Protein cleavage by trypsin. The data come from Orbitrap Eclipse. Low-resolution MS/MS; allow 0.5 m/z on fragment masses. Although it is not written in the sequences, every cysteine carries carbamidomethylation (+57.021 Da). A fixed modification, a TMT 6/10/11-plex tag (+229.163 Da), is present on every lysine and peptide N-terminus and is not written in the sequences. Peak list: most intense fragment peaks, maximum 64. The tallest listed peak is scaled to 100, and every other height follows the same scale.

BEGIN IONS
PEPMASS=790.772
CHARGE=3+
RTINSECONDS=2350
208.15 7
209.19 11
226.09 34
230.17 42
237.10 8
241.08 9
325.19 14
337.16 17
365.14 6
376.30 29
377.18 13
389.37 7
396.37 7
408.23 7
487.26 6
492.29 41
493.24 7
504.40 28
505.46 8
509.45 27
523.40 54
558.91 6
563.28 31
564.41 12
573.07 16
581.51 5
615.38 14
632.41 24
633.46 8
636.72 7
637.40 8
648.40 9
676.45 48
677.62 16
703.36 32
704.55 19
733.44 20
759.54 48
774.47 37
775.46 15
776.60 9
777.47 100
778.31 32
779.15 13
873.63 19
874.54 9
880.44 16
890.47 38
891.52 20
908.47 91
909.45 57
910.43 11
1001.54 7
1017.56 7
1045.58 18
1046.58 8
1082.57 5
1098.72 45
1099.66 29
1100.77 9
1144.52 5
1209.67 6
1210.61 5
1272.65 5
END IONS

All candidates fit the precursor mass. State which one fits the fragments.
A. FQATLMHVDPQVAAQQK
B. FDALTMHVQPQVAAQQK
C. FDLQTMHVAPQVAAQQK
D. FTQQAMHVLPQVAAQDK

B, that is, FDALTMHVQPQVAAQQK. Match counts for b and y ions: 13 for A, 20 for B, 13 for C and 2 for D.

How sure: firm
Peak annotations: 376.30 -> y_1, 389.37 -> b_5(2+), 487.26 -> y_2-NH3, 492.29 -> b_2, 493.24 -> b_2+i, 504.40 -> y_2, 505.46 -> y_2+i, 523.40 -> b_7(2+), 563.28 -> b_3, 564.41 -> b_3+i, 573.07 -> b_8(2+), 615.38 -> y_3-NH3, 632.41 -> y_3, 633.46 -> y_3+i, 636.72 -> b_9(2+), 648.40 -> a_4, 676.45 -> b_4, 677.62 -> b_4+i, 703.36 -> y_4, 704.55 -> y_4+i, 759.54 -> b_5-H2O, 774.47 -> y_5, 775.46 -> y_5+i, 777.47 -> b_5, 778.31 -> b_5+i, 873.63 -> y_6, 874.54 -> y_6+i, 890.47 -> b_6-H2O, 891.52 -> b_6-H2O+i, 908.47 -> b_6, 909.45 -> b_6+i, 1001.54 -> y_7, 1017.56 -> a_7, 1045.58 -> b_7, 1046.58 -> b_7+i, 1098.72 -> y_8, 1099.66 -> y_8+i, 1144.52 -> b_8, 1209.67 -> y_9-NH3, 1210.61 -> y_9-NH3+i, 1272.65 -> b_9